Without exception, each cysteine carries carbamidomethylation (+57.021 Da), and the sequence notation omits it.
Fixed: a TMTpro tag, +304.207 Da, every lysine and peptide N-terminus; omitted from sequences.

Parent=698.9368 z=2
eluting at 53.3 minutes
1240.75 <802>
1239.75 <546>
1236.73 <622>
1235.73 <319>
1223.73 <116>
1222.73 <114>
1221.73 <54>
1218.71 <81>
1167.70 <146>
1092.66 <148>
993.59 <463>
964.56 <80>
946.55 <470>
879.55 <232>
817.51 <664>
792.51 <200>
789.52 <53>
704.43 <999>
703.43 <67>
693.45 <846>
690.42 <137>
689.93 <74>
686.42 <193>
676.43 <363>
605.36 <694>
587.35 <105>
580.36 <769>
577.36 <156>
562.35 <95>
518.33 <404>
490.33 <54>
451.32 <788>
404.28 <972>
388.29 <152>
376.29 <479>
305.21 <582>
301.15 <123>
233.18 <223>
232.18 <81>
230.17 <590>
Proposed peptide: VNSVIEK (99%)
Bond coverage: 6 of 6
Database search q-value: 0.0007
Source protein: Hemagglutinin (HA, A0A3G2CCQ6)
Organism: Influenza A
Order not shown by the fragments: none
Fragment matches:
1240.75 <802> n/a
1239.75 <546> n/a
1236.73 <622> n/a
1235.73 <319> n/a
1223.73 <116> n/a
1222.73 <114> n/a
1221.73 <54> n/a
1218.71 <81> n/a
1167.70 <146> n/a
1092.66 <148> n/a
993.59 <463> y6
964.56 <80> n/a
946.55 <470> b6
879.55 <232> y5
817.51 <664> b5
792.51 <200> y4
789.52 <53> a5
704.43 <999> b4
703.43 <67> n/a
693.45 <846> y3
690.42 <137> p-NH3^2
689.93 <74> p-H2O^2
686.42 <193> b4-H2O
676.43 <363> a4
605.36 <694> b3
587.35 <105> b3-H2O
580.36 <769> y2
577.36 <156> a3
562.35 <95> y2-H2O
518.33 <404> b2
490.33 <54> a2
451.32 <788> y1
404.28 <972> b1
388.29 <152> n/a
376.29 <479> a1
305.21 <582> whole tag
301.15 <123> internal NSV
233.18 <223> n/a
232.18 <81> n/a
230.17 <590> n/a

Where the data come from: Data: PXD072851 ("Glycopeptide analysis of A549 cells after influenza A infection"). Recorded for this sample: organism: Homo sapiens; influenza A virus; strain: A549; material: cells; fraction: F14. Protease for the digest: trypsin. How were the ions fragmented? By HCD.